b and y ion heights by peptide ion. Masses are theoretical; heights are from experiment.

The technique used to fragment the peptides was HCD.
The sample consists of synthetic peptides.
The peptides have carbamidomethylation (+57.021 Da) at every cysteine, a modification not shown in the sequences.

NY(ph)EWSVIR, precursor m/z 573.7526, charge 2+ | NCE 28
'175.119' '30' y1
'288.203' '33' y2
'358.080' '58' b2
'387.271' '19' y3
'474.303' '78' y4
'487.122' '38' b3
'660.383' '100' y5
'673.202' '5' b4
'789.425' '97' y6
'1032.455' '35' y7

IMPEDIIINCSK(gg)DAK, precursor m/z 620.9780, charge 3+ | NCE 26
'147.113' '4' y1
'218.150' '8' y2
'245.132' '14' b2
'333.177' '3' y3
'411.692' '1' y6^2
'468.714' '4' y7^2
'525.256' '3' y8^2
'575.315' '2' y4
'662.347' '5' y5
'695.853' '2' y11^2
'699.338' '4' b6
'760.375' '3' y12^2
'808.901' '100' y13^2
'812.422' '3' b7
'822.377' '8' y6
'874.421' '7' y14^2
'936.420' '17' y7
'1049.504' '14' y8
'1162.589' '6' y9
'1275.673' '2' y10
'1390.699' '2' y11

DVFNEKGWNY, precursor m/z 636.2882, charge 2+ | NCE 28
'182.081' '47' y1
'215.103' '69' b2
'296.124' '24' y2
'362.171' '13' b3
'476.214' '4' b4
'482.203' '2' y3
'488.730' '2' b8^2
'529.241' '23' y8^2
'539.225' '2' y4
'545.751' '4' b9^2
'605.257' '11' b5
'667.320' '21' y5
'790.373' '8' b7
'796.362' '27' y6
'910.405' '60' y7
'976.452' '27' b8
'1057.474' '100' y8
'1090.495' '22' b9

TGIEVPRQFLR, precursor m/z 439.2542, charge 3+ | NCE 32
'159.076' '11' b2
'175.119' '16' y1
'272.160' '2' b3
'408.746' '20' y6^2
'435.271' '1' y3
'458.280' '42' y7^2
'522.801' '90' y8^2
'563.330' '4' y4
'579.343' '49' y9^2
'607.854' '100' y10^2
'816.484' '1' y6

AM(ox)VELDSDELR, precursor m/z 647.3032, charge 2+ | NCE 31
'175.119' '15' y1
'219.080' '98' b2
'288.203' '13' y2
'318.148' '28' b3
'417.246' '12' y3
'447.191' '13' b4
'532.273' '7' y4
'560.275' '2' b5
'611.785' '3' y10^2
'619.305' '34' y5
'734.332' '51' y6
'847.416' '64' y7
'976.458' '80' y8
'1075.527' '100' y9

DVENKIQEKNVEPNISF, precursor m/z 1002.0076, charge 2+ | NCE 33
'166.086' '12' y1
'215.103' '56' b2
'253.118' '26' y2
'344.145' '36' b3
'366.202' '7' y3
'458.188' '22' b4
'480.245' '4' y4
'577.298' '100' y5
'586.283' '20' b5
'599.807' '6' b10^2
'649.341' '5' b11^2
'699.367' '61' b6
'706.341' '10' y6
'713.862' '13' b12^2
'762.389' '9' b13^2
'805.409' '5' y7
'819.410' '29' b14^2
'827.426' '25' b7
'830.439' '3' y14^2
'875.952' '16' b15^2
'919.452' '7' y8
'956.468' '20' b8
'1047.547' '7' y9
'1084.563' '14' b9
'1176.589' '5' y10
'1198.606' '7' b10
'1297.675' '12' b11
'1304.648' '6' y11
'1417.732' '5' y12
'1426.717' '24' b12

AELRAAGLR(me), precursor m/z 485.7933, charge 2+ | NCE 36
'189.135' '71' y1
'201.087' '24' b2
'302.219' '1' y2
'329.211' '2' y6^2
'359.240' '10' y3
'385.753' '100' y7^2
'430.277' '19' y4
'470.272' '17' b4
'501.314' '38' y5
'612.346' '2' b6
'669.368' '16' b7
'782.452' '18' b8

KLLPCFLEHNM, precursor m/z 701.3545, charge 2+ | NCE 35
'150.058' '10' y1
'242.186' '28' b2
'264.101' '26' y2
'355.270' '90' b3
'401.160' '90' y3
'524.223' '26' y8^2
'530.203' '21' y4
'569.807' '10' b9^2
'580.765' '7' y9^2
'612.354' '2' b5
'626.829' '7' b10^2
'643.287' '15' y5
'759.422' '8' b6
'790.355' '20' y6
'872.506' '7' b7
'950.386' '16' y7
'1001.549' '26' b8
'1047.439' '100' y8
'1138.608' '7' b9
'1160.523' '16' y9
'1273.607' '3' y10

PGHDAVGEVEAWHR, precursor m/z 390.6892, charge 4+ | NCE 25
'156.593' '4' y2^2
'175.119' '18' y1
'204.087' '33' b4^2
'239.606' '47' b5^2
'249.632' '5' y3^2
'285.151' '13' y4^2
'289.140' '8' b6^2
'292.140' '7' b3
'312.178' '32' y2
'317.651' '2' b7^2
'349.672' '11' y5^2
'361.517' '1' y9^3
'382.172' '26' b8^2
'399.206' '41' y6^2
'407.167' '37' b4
'431.706' '11' b9^2
'463.728' '7' y7^2
'478.204' '88' b5
'488.232' '4' y13^3
'492.238' '100' y8^2
'496.228' '7' b10^2
'498.257' '49' y3
'531.746' '2' b11^2
'541.773' '18' y9^2
'569.294' '53' y4
'577.273' '9' b6
'634.294' '7' b7
'698.337' '50' y5
'763.337' '24' b8
'797.405' '21' y6
'862.405' '4' b9
'983.469' '5' y8

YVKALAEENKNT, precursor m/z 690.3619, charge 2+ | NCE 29
'120.066' '9' y1
'234.108' '27' y2
'263.139' '38' b2
'362.203' '20' y3
'391.234' '17' b3
'462.271' '70' b4
'476.246' '21' y4
'559.296' '100' y10^2
'573.811' '8' b10^2
'575.355' '39' b5
'605.289' '15' y5
'608.830' '16' y11^2
'630.833' '69' b11^2
'646.392' '20' b6
'734.332' '24' y6
'775.435' '16' b7
'805.369' '57' y7
'904.477' '15' b8
'918.453' '43' y8
'989.490' '60' y9
'1018.520' '18' b9
'1117.585' '39' y10
'1146.615' '27' b10

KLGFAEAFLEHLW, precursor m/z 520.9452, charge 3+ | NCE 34
'205.097' '23' y1
'242.186' '4' b2
'259.160' '2' b5^2
'299.208' '3' b3
'318.181' '23' y2
'323.682' '4' b6^2
'349.187' '15' y5^2
'359.200' '5' b7^2
'422.721' '15' y6^2
'446.276' '25' b4
'455.240' '47' y3
'517.313' '58' b5
'584.283' '66' y4
'622.327' '8' b11^2
'646.356' '94' b6
'697.367' '77' y5
'717.393' '100' b7
'844.435' '39' y6
'864.461' '34' b8
'915.472' '13' y7
'977.545' '3' b9
'1044.515' '2' y8
'1106.588' '6' b10

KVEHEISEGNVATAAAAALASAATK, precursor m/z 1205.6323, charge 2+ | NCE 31
'147.113' '17' y1
'248.160' '38' y2
'319.198' '47' y3
'357.213' '13' b3
'390.235' '52' y4
'477.267' '88' y5
'494.272' '73' b4
'548.304' '81' y6
'623.315' '69' b5
'661.388' '54' y7
'697.849' '11' b13^2
'732.425' '54' y8
'736.399' '100' b6
'768.886' '54' b15^2
'803.462' '44' y9
'804.405' '58' b16^2
'823.431' '29' b7
'839.923' '72' b17^2
'874.499' '41' y10
'875.442' '70' b18^2
'931.984' '23' b19^2
'945.536' '39' y11
'952.473' '42' b8
'967.503' '20' b20^2
'1009.495' '21' b9
'1011.019' '9' b21^2
'1016.573' '25' y12
'1027.529' '29' y22^2
'1046.537' '7' b22^2
'1092.051' '13' y23^2
'1117.621' '47' y13
'1123.538' '34' b10
'1141.585' '15' y24^2
'1188.658' '75' y14
'1222.606' '48' b11
'1287.727' '15' y15
'1293.643' '35' b12
'1394.691' '17' b13
'1401.770' '11' y16
'1458.791' '34' y17
'1536.765' '32' b15
'1587.834' '18' y18
'1674.866' '55' y19
'1678.839' '18' b17
'1749.877' '21' b18
'1787.950' '21' y20
'1862.961' '15' b19
'1916.992' '14' y21

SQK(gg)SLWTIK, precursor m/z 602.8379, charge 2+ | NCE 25
'147.113' '29' y1
'216.098' '51' b2
'260.197' '14' y2
'361.245' '28' y3
'458.236' '43' b3
'495.293' '34' y7^2
'545.268' '6' b4
'547.324' '20' y4
'559.322' '14' y8^2
'658.352' '11' b5
'660.408' '14' y5
'747.440' '77' y6
'844.431' '10' b6
'945.479' '9' b7
'989.578' '100' y7
'1058.563' '17' b8

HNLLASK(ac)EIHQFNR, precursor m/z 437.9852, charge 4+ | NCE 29
'175.119' '9' y1
'239.642' '3' b4^2
'252.109' '45' b2
'289.162' '7' y2
'351.178' '16' y5^2
'365.193' '100' b3
'371.865' '1' y8^3
'400.876' '3' y9^3
'407.720' '7' y6^2
'436.230' '20' y3
'472.241' '6' y7^2
'478.277' '34' b4
'549.314' '12' b5
'557.294' '26' y8^2
'564.289' '32' y4
'600.810' '46' y9^2
'636.328' '33' y10^2
'701.348' '37' y5
'814.432' '17' y6
'943.474' '16' y7